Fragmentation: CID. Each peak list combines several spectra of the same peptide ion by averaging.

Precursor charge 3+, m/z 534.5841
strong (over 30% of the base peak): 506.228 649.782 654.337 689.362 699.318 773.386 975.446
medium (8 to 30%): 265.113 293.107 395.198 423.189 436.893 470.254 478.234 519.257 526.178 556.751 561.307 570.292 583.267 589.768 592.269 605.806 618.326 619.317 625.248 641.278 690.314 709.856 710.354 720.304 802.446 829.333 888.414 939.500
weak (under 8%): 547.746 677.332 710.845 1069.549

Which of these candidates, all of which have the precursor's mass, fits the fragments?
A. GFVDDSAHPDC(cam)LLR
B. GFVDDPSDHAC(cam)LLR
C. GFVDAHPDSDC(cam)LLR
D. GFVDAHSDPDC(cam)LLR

D fits best.

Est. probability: 99%
Peak assignments:
y4	561.307
y6	773.386
y7	888.414
y8	975.446
y9^2	556.751
y10^2	592.269
y11^2	649.782
y12^2	699.318
b8	829.333
y9-18^2	547.746
y10-18^2	583.267
y11-17^2	641.278
y12-18^2	690.314
internal VDAH	423.189